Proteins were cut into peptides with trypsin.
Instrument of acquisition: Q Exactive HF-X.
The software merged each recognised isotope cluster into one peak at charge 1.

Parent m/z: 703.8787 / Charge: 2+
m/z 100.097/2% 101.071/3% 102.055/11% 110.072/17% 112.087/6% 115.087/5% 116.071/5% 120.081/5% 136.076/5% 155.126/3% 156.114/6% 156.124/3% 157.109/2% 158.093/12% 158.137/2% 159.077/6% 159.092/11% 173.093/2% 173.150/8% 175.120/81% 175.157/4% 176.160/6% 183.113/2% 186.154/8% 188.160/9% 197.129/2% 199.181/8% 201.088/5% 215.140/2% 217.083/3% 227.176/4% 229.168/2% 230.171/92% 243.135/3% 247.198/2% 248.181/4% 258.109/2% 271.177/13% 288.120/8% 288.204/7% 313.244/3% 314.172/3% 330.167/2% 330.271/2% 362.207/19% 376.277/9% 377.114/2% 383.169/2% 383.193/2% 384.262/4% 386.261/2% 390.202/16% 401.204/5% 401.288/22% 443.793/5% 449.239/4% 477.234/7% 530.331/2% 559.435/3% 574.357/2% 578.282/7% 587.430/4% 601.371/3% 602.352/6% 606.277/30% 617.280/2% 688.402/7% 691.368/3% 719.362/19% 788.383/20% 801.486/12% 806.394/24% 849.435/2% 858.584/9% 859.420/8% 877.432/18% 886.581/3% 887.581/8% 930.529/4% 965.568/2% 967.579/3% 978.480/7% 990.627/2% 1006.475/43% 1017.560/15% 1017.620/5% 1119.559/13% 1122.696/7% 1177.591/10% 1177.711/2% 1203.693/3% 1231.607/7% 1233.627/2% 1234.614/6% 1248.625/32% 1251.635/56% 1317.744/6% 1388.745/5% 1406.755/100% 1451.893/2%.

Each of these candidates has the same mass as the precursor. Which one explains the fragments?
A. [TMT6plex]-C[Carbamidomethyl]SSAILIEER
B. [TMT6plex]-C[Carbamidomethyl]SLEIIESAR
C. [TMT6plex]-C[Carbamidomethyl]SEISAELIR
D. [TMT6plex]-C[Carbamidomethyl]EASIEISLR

Answer: C
Ion matches (b and y): 5 for A, 7 for B, 17 for C and 5 for D.

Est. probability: 99%
Fragment annotation:
175.120: y1+
288.204: y2+
401.288: y3+
530.331: y4+
601.371: y5+
688.402: y6+
801.486: y7+
930.529: y8+
1017.560: y9+
390.202: b1+
477.234: b2+
606.277: b3+
719.362: b4+
806.394: b5+
877.432: b6+
1006.475: b7+
1119.559: b8+
157.109: y1-H2O+
158.093: y1-NH3+
271.177: y2-NH3+
384.262: y3-NH3+
788.383: b5-H2O+
859.420: b6-H2O+
362.207: a1+
449.239: a2+
578.282: a3+
691.368: a4+
849.435: a6+
978.480: a7+
1406.755: p+
159.077: internal SA
173.093: internal AE-CO
199.181: internal LI-CO
201.088: internal AE
215.140: internal EI-CO
217.083: internal SE
227.176: internal LI
243.135: internal EI
288.120: internal SAE
314.172: internal AEL
330.167: internal SEI
401.204: internal EISA
102.055: Imm-E
112.087: Imm-R-NH3
230.171: tag ion